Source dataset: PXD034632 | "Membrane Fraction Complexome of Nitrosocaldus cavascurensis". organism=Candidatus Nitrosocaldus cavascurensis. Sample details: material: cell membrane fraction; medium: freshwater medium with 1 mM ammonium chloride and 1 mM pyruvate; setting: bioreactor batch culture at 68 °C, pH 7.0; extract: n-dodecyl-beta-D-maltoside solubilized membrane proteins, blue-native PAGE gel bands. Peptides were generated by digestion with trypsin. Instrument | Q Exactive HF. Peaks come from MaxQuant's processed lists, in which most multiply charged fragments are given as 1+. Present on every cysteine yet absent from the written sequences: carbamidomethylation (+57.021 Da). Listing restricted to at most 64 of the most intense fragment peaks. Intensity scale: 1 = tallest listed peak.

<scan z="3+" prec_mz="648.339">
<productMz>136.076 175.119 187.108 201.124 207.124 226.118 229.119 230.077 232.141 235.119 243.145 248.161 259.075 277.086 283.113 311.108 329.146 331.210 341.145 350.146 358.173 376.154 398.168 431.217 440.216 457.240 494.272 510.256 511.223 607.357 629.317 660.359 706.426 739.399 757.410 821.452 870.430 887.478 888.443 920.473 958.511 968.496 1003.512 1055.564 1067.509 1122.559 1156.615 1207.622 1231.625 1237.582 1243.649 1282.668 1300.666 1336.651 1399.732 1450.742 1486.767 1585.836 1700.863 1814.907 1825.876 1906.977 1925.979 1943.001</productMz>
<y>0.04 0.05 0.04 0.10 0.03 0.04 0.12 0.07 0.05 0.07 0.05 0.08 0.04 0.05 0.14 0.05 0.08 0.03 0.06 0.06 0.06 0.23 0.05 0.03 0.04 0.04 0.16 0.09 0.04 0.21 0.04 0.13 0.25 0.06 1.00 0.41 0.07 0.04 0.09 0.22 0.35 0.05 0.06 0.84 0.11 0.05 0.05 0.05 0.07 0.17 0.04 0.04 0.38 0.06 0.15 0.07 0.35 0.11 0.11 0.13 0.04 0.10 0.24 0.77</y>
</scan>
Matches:
* KNDVSVGSTPHDVIYVGR (99%)
Calculated monoisotopic mass: 1941.9908 Da
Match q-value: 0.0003
Organism: Candidatus Nitrosocaldus
Measured neutral mass: 1941.995 Da
Peak identities: 1055.564 = y9, 1943.001 = precursor, 821.452 = y7, 1300.666 = y12, 958.511 = y8, 1486.767 = y14, 706.426 = y6, 607.357 = y5, 1237.582 = b12, 494.272 = y4, 1399.732 = y13, 1814.907 = y17, 1585.836 = y15, 1700.863 = y16, 888.443 = b9, 329.146 = int. NDV, 230.077 = int. ND, 870.430 = b9-H2O, 235.119 = int. PH, 341.145 = b3-NH3, 1336.651 = b13, 350.146 = int. PHD, 358.173 = b3, 1156.615 = y10, 232.141 = y2, 175.119 = y1, 1122.559 = b11, 243.145 = b2, 136.076 = Imm-Y, 226.118 = b2-NH3, 1243.649 = y11, 457.240 = b4, 187.108 = int. VS, 440.216 = b4-NH3, 331.210 = y3, 207.124 = int. PH-CO